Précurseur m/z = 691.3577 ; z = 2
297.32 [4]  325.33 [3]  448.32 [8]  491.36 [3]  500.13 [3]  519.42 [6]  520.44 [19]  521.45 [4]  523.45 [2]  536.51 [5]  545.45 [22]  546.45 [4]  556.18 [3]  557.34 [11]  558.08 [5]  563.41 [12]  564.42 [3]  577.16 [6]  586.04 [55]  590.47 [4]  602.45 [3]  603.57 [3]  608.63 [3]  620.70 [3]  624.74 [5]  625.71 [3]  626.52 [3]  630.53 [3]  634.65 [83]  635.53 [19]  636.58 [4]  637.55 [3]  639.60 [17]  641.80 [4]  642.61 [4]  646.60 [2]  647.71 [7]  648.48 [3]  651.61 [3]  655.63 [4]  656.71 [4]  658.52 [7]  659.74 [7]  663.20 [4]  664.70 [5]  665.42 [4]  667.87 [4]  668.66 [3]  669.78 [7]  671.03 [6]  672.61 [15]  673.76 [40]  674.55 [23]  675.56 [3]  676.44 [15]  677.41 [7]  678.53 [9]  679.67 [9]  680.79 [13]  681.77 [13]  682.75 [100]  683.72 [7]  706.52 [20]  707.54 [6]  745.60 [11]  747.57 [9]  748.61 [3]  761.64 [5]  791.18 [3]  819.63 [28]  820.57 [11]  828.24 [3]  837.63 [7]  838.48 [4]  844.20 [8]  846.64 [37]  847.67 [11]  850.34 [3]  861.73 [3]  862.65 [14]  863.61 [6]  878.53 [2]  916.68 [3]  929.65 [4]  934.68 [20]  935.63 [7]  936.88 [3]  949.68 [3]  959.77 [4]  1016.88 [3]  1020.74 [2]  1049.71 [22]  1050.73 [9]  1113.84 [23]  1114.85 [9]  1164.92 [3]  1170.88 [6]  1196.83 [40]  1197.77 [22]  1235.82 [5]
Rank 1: NPGPGITAEPSSVR (0.99)
Modified residues: none; Calculated mass: 1380.6997 Da; Error: +0.8 ppm; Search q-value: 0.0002; Order not fixed by the main ion series: P4-G5, S11-R14
Annotated peaks: 545.45 y5; 674.55 y6; 745.60 y7; 846.64 y8; 959.77 y9; 1113.84 y11; 1170.88 y12; 586.04 y12 2+; 634.65 y13 2+; 536.51 b6; 637.55 b7; 837.63 b9; 934.68 b10; 519.42 b6-NH3; 819.63 b9-H2O; 916.68 b10-H2O; 682.75 p-H2O 2+; 546.45 y5 iso1; 675.56 y6 iso1; 838.48 b9 iso1; 847.67 y8 iso1; 935.63 b10 iso1; 1114.85 y11 iso1

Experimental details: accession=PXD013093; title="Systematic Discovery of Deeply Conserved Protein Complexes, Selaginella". The sample was sourced from Selaginella moellendorffii. Enzymatic digestion was performed using trypsin. Measured on Orbitrap Fusion Lumos. Fragment tolerance: 0.5 m/z.